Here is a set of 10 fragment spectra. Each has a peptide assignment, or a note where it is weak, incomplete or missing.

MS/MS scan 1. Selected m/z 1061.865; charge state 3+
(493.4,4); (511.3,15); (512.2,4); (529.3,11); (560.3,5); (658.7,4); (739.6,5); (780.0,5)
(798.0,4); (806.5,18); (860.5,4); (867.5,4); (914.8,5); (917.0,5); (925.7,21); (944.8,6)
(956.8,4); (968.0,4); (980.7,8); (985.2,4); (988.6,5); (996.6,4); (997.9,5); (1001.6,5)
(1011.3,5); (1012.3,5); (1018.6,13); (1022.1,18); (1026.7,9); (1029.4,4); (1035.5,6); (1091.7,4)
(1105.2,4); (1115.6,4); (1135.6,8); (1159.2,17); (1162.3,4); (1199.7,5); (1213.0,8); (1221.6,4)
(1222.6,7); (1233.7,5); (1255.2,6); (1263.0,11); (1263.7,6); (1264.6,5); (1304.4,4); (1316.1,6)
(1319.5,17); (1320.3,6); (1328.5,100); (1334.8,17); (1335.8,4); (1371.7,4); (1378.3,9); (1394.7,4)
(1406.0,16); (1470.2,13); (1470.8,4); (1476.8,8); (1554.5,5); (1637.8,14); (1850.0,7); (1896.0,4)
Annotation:
560.3: y4
1637.8: y15
1850.0: y17 +PN(deam)
925.7: y17^2+
1159.2: y21^2+
1328.5: y24^2+ +PIK
1476.8: y27^2+ +PTV
529.3: b6
739.6: b8 +PI
867.5: b9 +K
1221.6: b12 +PPC(cam)
1334.8: b13 +I
1105.2: b21^2+
1162.3: b23^2+ +GG
1406.0: b27^2+
1470.2: b28^2+ +Q
1018.6: b29^3+ +N
511.3: b6-18
1319.5: y24-18^2+ or y24-17^2+
512.2: b6-18 M+1
1335.8: b13 M+1
Suggested sequence: SGSPTVPIKPPC(cam)IPN(deam)GKENFSGGTSLWQNI
Certainty: 0.75
Other possibilities: SGSPTVPIKPPC(cam)IPNGKEN(deam)FSGGTSLWQNI (0.15)
The fragments leave the site open.

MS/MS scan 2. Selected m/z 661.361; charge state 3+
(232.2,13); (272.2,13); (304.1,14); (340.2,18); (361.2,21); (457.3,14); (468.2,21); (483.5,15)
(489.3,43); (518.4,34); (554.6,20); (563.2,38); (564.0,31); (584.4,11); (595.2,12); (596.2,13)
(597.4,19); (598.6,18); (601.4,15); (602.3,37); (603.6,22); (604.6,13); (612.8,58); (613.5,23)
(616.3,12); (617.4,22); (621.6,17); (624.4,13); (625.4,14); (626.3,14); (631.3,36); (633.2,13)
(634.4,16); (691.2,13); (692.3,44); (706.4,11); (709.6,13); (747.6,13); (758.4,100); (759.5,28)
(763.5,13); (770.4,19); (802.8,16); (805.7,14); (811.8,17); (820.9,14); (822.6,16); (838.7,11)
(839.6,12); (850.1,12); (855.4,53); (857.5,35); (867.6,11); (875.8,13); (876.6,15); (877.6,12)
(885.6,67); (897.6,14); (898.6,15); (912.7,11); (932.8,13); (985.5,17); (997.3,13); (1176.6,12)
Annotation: none
Suggested sequence: unknown

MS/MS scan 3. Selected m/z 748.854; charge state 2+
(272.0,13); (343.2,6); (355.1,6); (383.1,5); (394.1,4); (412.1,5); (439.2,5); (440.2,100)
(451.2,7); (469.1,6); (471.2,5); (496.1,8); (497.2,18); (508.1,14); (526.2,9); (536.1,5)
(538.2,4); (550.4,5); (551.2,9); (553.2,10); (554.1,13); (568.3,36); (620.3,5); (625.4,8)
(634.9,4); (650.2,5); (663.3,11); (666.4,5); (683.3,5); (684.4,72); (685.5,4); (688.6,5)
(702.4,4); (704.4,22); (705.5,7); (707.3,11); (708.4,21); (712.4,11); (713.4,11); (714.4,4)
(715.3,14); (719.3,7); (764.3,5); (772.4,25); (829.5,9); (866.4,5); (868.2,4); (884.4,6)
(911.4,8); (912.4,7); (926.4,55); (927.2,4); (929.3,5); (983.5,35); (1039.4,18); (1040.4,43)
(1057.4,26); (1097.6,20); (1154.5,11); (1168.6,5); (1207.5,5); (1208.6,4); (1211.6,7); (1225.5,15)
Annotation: none
Suggested sequence: unidentified

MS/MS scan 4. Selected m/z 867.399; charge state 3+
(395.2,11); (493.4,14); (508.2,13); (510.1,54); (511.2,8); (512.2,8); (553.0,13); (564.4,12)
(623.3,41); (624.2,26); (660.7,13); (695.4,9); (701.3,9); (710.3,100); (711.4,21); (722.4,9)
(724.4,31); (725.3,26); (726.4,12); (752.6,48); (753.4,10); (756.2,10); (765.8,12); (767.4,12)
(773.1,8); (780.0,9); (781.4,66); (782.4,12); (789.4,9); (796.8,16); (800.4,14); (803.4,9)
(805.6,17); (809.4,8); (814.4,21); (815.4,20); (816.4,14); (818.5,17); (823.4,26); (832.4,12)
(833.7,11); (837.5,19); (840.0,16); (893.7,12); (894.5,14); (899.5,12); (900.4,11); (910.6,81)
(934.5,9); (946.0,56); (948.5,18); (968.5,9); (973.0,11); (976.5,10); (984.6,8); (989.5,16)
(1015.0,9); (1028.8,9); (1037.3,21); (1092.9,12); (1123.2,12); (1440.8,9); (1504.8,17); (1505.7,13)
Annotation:
395.2: y3 +GYR
510.1: y4 +N(deam)
623.3: y5 +L
710.3: y6 +S
781.4: y7 +A
894.5: y8 +I
508.2: b5
752.6: b14^2+
818.5: b15^2+ +M
910.6: b17^2+ +AI
946.0: b18^2+ +A
989.5: b19^2+ +S
948.5: y9-17
722.4: b7-18
809.4: b15-18^2+
1123.2: b22-18^2+
823.4: y15^2+ or b8-18
511.2: y4 M+1
711.4: y6 M+1
782.4: y7 M+1
Suggested sequence: GFGFVTMTNYDEAAMAIASLN(deam)GYR
Certainty: 0.90
Other possibilities: none in contention
Elemental formula: C115H170N28O37S2
Backbone bonds with an ion: 9 of 23
Residues whose order the peaks leave open: G1-V5, T6-A14, G22-R24

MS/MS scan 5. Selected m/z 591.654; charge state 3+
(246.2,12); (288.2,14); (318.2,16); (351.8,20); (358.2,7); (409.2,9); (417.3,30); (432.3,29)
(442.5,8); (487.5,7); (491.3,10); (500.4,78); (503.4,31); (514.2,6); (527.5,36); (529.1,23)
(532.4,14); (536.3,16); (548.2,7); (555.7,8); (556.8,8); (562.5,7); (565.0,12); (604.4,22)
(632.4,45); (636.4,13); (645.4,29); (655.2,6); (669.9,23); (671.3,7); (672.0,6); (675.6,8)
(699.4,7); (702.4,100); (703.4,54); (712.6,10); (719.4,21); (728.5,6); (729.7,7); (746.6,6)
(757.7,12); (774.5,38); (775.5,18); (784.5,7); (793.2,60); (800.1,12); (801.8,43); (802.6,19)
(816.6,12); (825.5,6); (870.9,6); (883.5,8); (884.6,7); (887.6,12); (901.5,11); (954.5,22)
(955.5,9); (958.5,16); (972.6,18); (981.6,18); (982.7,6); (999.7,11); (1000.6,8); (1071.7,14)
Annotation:
288.2: y2 +IR
702.4: y5 +ID(cam)E
351.8: y5^2+
999.7: y8 +PTV
500.4: y8^2+
565.0: y9^2+ +E
728.5: y12^2+ +VDL
801.8: y13^2+ +F
318.2: b3 +AVF
532.4: b5 +VD
645.4: b6 +L
774.5: b7 +E
972.6: b9 +PT
1071.7: b10 +V
536.3: b10^2+
800.1: b14^2+
784.5: y6-17
981.6: y8-18
491.3: y8-18^2+
719.4: y12-18^2+
793.2: y13-18^2+
514.2: b5-18
527.5: b10-18^2+
417.3: y3 or b4
669.9: b12-18^2+ or y11-18^2+
703.4: y5 M+1
775.5: b7 M+1
982.7: y8-18 M+1
1000.6: y8 M+1
Suggested sequence: AVFVDLEPTVID(cam)EIR
Certainty: 0.45
Other possibilities: AVFVDLEPTVIDE(cam)IR (0.25)
The fragments leave the site open.

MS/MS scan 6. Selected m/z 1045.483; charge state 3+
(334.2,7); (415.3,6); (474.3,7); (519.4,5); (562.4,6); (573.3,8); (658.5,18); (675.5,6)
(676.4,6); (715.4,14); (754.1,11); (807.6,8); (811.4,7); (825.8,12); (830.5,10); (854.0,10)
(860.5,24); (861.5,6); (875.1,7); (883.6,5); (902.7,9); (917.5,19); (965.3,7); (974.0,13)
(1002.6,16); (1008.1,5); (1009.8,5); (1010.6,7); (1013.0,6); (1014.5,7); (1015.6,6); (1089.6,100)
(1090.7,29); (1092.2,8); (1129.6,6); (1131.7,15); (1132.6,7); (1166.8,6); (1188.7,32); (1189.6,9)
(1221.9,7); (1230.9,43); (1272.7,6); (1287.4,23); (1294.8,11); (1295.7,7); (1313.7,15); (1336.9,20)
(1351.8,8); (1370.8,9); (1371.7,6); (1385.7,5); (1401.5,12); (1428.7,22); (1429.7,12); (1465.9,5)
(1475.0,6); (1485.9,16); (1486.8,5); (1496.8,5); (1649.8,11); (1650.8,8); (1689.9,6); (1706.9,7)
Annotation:
474.3: y3 +LE(cam)R
715.4: y5 +LQ
830.5: y6 +D
917.5: y7 +S
1089.6: y9 +GD
1188.7: y10 +V
1351.8: y11 +Y
1706.9: y15
854.0: y15^2+
1129.6: y20^2+
1230.9: y22^2+ +SD
1287.4: y23^2+ +I
1336.9: y24^2+ +V
1401.5: y25^2+ +E
334.2: b2 +FW
562.4: b4 +EV
675.5: b5 +I
1313.7: b11
1428.7: b12 +D
974.0: b17^2+
1689.9: y15-17
883.6: b16-18^2+
1090.7: y9 M+1
1189.6: y10 M+1
1429.7: b12 M+1
Suggested sequence: FWEVISDEHGIDPSGNYVGDSDLQLE(cam)R
Certainty: 0.55
Other possibilities: FWEVISDEHGIDPSGNYVGDSD(cam)LQLER (0.15)
The fragments leave the site open.

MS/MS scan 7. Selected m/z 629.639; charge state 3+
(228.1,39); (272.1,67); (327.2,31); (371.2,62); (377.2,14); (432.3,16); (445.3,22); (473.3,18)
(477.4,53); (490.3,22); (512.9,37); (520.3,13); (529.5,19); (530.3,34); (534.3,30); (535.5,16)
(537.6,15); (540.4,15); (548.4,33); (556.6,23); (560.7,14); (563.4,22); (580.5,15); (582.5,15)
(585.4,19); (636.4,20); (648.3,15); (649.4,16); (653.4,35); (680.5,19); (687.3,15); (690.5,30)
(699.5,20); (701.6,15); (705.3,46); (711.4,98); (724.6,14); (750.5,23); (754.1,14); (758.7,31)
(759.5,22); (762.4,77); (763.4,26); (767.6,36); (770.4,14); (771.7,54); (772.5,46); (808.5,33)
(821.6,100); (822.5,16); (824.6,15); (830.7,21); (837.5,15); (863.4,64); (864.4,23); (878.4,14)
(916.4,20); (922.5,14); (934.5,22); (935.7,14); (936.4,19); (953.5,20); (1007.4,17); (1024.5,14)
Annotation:
272.1: y2 +PR
371.2: y3 +V
534.3: y4 +Y
648.3: y5 +N
705.3: y6 +G
762.4: y7 +G
863.4: y8 +T
432.3: y8^2+
934.5: y9 +A
560.7: y10^2+ +E(cam)
699.5: y12^2+ +YN
830.7: y14^2+ +VY
228.1: b2 +IN
327.2: b3 +V
490.3: b4 +Y
653.4: b5 +Y
953.5: b7 +NE(cam)
1024.5: b8 +A
512.9: b8^2+
563.4: b9^2+ +T
758.7: b13^2+
808.5: b14^2+ +V
473.3: b4-17
936.4: b7-17
763.4: y7 M+1
864.4: y8 M+1
935.7: y9 M+1
Suggested sequence: INVYYNE(cam)ATGGNYVPR
Certainty: 0.90
Other possibilities: none in contention
Elemental formula: C84H123N23O27
Backbone bonds with an ion: 13 of 15
Protein: Tubulin beta-4A chain (Tubb4a, Q9D6F9)
Residues whose order the peaks leave open: I1-N2, P15-R16

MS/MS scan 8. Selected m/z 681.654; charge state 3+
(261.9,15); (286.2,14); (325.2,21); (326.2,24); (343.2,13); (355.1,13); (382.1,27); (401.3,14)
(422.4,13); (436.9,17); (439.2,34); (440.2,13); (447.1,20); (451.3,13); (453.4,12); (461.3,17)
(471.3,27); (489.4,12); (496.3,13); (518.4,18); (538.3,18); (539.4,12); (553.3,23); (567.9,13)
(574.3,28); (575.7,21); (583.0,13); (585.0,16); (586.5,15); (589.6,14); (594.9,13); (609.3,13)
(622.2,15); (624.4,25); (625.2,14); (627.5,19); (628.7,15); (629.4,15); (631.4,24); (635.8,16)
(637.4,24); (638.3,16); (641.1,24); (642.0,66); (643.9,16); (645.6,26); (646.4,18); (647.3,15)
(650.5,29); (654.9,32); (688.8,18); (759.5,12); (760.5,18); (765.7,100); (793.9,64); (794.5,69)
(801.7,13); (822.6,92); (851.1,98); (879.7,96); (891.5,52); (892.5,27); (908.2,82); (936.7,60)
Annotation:
461.3: y4
574.3: y5 +L
760.5: y6 +E(cam)
793.9: y14^2+
822.6: y15^2+ +G
851.1: y16^2+ +G
879.7: y17^2+ +G
908.2: y18^2+ +G
936.7: y19^2+ +G
343.2: b6
382.1: b7-18
439.2: b8-18
286.2: b5 or y2-17
440.2: b8-18 M+1
Suggested sequence: GGGGGGGGPGGEQETQE(cam)LASKR
Certainty: 0.15
Other possibilities: GGGGGGGGPGGEQETQELASK(cam)R (0.10); GGGGGGGGPGGE(cam)QETQELASKR (0.05)
The fragments leave the site open.

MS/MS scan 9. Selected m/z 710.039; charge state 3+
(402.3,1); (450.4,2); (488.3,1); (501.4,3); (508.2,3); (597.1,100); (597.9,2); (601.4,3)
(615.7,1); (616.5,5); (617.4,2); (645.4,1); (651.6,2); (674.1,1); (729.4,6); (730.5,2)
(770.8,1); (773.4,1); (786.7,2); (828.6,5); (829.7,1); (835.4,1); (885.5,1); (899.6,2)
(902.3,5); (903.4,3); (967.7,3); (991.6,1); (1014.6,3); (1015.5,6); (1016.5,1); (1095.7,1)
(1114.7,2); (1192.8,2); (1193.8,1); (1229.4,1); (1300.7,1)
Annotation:
501.4: y4
616.5: y5 +D
729.4: y6 +L
828.6: y7 +V
1014.6: y9 +DA
967.7: y17^2+
902.3: b8
1015.5: b9 +L
1300.7: b12 +VDA
617.4: y5 M+1
730.5: y6 M+1
829.7: y7 M+1
903.4: b8 M+1
1016.5: b9 M+1
Suggested sequence: GHYTEGAE(cam)LVDAVLDVVRK
Certainty: 0.35
Other possibilities: GHYTE(cam)GAELVDAVLDVVRK (0.20); (cam)-GHYTEGAELVDAVLDVVRK (0.15)
The fragments leave the site open.

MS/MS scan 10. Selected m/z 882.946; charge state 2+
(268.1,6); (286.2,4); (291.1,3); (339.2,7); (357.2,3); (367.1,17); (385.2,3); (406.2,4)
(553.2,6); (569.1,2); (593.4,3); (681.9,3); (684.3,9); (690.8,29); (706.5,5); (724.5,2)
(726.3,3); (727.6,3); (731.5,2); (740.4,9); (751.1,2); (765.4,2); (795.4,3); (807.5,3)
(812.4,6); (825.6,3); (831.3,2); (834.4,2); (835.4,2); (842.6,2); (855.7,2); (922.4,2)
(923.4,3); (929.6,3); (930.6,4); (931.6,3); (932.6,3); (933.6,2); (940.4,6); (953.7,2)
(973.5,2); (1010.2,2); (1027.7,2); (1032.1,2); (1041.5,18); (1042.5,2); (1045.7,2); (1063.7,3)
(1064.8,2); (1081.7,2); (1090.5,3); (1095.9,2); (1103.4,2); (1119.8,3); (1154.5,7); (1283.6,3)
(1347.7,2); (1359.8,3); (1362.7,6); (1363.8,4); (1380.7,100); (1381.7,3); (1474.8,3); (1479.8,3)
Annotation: none
Suggested sequence: no peptide assigned

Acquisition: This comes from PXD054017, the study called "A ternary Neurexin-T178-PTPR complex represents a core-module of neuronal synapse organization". Organisms in this study: Mus musculus and Rattus norvegicus. Recorded for this sample: material: brain membrane fraction; treatment: affinity purification with anti-NRX1A; method: Orbitrap Elite, CID top10. Enzyme used for proteolysis: trypsin. Low-resolution MS/MS; allow 0.5 m/z on fragment masses.